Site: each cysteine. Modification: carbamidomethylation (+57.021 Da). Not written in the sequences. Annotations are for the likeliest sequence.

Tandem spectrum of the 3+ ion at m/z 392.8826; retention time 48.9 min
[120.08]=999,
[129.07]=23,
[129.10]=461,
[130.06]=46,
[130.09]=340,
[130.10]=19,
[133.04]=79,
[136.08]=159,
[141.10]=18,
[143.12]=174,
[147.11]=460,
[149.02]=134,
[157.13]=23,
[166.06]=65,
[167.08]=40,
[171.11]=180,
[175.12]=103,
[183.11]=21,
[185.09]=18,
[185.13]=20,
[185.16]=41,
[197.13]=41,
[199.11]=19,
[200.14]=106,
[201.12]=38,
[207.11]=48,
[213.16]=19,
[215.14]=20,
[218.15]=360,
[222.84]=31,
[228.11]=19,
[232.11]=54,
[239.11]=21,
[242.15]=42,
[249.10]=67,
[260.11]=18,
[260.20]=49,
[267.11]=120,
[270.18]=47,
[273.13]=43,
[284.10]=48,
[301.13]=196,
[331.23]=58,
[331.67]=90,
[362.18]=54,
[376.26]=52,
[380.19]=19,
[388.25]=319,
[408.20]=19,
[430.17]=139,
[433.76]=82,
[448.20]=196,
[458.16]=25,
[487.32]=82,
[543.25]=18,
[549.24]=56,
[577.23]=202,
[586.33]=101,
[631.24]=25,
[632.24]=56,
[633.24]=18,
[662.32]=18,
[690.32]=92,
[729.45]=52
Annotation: y1 +K 147.11; y2 +A 218.15; y3 +L 331.23; y4 +G 388.25; y5 +V 487.32; y7 +EL 729.45; y8(2+) +H 433.76; b3 +FYH 448.20; b4 +E 577.23; b5 +L 690.32; y1-H2O 129.10; y1-NH3 130.09; y2-H2O 200.14; y2-NH3 201.12; a4 549.24; a5 662.32; int. GL-CO 143.12; int. LA-CO 157.13; int. GL 171.11; int. LA 185.13; int. LV-CO 185.16; int. LV 213.16; int. HE-CO 239.11; int. GLA 242.15; int. HE-H2O 249.10; int. HE 267.11; int. LVG 270.18; int. YH-CO 273.13; int. YH 301.13; int. HEL-H2O 362.18; int. HEL 380.19; int. YHE 430.17; int. YHEL 543.25; immonium F 120.08; immonium Y 136.08
Leading candidate: FYHELVGLAK
Confidence in the match: 99%
Share of listed intensity explained: 80%
Cleavages seen: 8 of 9
Source protein: Rho GTPase-activating protein 45 (Arhgap45, Q3TBD2)
Organism: Mus musculus
Precursor neutral mass: 1175.626 Da
Residues the ladder does not order: F1-Y2

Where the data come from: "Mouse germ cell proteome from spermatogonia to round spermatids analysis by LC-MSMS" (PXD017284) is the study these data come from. Species sampled: Mus musculus. Recorded for this sample: material: male germ cells; fraction: fraction 4. Digest: trypsin. Mass spectrometer Q Exactive HF, fragmentation HCD.